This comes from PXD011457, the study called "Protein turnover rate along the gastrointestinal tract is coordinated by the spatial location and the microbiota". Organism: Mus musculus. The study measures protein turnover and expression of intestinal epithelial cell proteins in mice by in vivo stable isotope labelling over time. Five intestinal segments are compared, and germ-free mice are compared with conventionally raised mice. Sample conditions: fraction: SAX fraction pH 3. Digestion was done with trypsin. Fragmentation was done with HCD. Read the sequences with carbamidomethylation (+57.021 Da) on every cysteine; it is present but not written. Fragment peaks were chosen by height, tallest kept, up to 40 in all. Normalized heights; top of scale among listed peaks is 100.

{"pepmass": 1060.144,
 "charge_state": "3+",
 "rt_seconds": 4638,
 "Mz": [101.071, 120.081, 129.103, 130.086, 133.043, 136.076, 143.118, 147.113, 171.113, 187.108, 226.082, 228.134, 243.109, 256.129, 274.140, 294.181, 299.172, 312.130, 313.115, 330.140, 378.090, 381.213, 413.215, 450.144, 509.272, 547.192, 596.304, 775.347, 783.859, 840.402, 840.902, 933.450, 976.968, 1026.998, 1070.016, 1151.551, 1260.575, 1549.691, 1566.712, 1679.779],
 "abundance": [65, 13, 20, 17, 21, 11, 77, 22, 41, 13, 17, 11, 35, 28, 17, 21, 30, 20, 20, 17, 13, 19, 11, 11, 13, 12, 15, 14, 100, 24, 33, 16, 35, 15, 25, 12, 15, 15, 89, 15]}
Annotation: 147.113 y1 +K, 294.181 y2 +F, 381.213 y3 +S, 509.272 y5 +GA, 596.304 y6 +S, 1566.712 y14, 783.859 y14 2+, 840.402 y15 2+ +L, 933.450 y17 2+ +SV, 976.968 y18 2+ +S, 1070.016 y20 2+ +SV, 1151.551 y21 2+ +Y, 171.113 b2 +AV, 299.172 b3 +Q, 413.215 b4 +N, 129.103 y1-H2O, 130.086 y1-NH3, 1549.691 y14-NH3, 775.347 y14-NH3 2+, 143.118 a2, 187.108 internal SV, 228.134 internal VQ, 243.109 internal QN, 256.129 internal SVS-H2O, 274.140 internal SVS, 312.130 internal QNS-H2O, 330.140 internal QNS, 378.090 internal CGC, 101.071 imm(Q), 120.081 imm(F), 133.043 imm(C(cam)), 136.076 imm(Y), 840.902 y15 2+ 13C
Interpretation: AVQNSCGCYSVSSVLPGCAERWNSGASFK
Confidence in the match: secure, 99%
PTMs: only the fixed ones
Chemical formula: C133H204N40O45S3
Calculated monoisotopic mass: 3177.4066 Da
Intensity explained: 90%
Bonds covered: 14 of 28
Residues whose order the peaks leave open: A1-V2, S5-C8, S10-V11, S13-V14, P16-N23, G25-A26